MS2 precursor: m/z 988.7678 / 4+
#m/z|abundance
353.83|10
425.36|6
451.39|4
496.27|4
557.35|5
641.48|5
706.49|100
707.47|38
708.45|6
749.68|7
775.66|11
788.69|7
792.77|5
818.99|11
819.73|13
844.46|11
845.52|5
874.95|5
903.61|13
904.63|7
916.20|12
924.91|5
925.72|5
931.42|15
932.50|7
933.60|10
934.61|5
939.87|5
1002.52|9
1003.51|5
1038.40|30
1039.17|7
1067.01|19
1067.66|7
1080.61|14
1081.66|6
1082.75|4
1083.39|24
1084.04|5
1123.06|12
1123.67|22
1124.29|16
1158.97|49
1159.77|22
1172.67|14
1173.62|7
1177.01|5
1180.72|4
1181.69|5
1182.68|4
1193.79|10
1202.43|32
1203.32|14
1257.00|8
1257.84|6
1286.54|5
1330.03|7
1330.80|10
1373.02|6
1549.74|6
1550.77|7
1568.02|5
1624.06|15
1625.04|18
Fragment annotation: y3 +SYR 425.36; y4 +A 496.27; y6 +PL 706.49; y6++ 353.83; y8 +NI 933.60; y9 +F 1080.61; y13 1549.74; y13++ 775.66; y14++ +S 818.99; b5 903.61; b7++ +PI 557.35; b11++ 788.69; b16++ 1038.40; b17++ +G 1067.01; b18++ +I 1123.06; b19++ +A 1158.97; b20++ +S 1202.43; b27++ 1624.06; b14-H2O++ 916.20; a8 or y32-H2O+++ 1172.67; y6 13C 707.47; b5 13C 904.63; y8 13C 934.61; y9 13C 1081.66; y13 13C 1550.77
Assignment: (+304.21)-NHFSIPISVFEGDTLLGIASPENEFNIPLASYR - 99%
Mods: an iTRAQ 8-plex tag on the N-terminus
Error: +1.5 ppm
Intensity explained: 57%
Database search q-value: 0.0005
Measured neutral mass: 3951.042 Da
Residues whose order the peaks leave open: N1-I5, P6-I7, S8-E11, G12-L16, P21-E24, N26-I27, P28-L29, S31-R33

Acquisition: Sample organism: Rattus rattus. Experimental condition: material: INS-1E insulinoma cells; strain: INS-1E. Digestion protease: trypsin. Mass spectrometer: LTQ Orbitrap Velos. Fragmentation method: CID. Fragments were measured at unit resolution, so match them within 0.5 m/z.